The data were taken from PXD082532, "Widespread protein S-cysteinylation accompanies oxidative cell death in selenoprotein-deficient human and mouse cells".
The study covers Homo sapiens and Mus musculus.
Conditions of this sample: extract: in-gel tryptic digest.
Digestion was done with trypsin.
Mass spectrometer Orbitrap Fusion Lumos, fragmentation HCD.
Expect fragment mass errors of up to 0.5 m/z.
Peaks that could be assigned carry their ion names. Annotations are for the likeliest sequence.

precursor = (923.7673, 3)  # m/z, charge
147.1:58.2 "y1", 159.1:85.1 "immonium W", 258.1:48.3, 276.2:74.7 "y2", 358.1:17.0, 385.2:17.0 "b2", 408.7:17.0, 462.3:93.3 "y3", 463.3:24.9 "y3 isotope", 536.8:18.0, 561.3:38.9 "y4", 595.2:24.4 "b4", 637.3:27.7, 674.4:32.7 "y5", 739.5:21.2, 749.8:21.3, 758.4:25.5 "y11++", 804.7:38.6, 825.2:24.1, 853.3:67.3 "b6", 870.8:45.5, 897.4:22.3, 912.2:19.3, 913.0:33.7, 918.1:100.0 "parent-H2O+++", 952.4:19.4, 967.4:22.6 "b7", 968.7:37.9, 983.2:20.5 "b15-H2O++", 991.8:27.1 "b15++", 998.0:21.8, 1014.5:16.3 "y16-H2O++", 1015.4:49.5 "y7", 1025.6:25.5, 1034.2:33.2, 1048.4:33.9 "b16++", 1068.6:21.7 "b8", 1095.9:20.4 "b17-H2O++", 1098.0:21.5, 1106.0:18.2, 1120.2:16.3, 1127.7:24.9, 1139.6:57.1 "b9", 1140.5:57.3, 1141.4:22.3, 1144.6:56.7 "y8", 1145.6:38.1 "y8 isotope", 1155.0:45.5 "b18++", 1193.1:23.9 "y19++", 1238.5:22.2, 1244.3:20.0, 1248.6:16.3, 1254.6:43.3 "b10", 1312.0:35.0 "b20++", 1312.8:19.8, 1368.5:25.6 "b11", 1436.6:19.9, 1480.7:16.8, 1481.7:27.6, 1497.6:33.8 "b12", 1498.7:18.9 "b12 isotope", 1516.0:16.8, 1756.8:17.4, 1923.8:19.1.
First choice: C(nem)RPLEENTADNEKEC(nem)IIVWEK
Estimated confidence: 99%
Modifications: N-ethylmaleimide on C1 and N-ethylmaleimide on C15
Calculated monoisotopic mass: 2768.2786 Da
Matched intensity: 59%
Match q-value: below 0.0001
Neutral mass: 2768.280 Da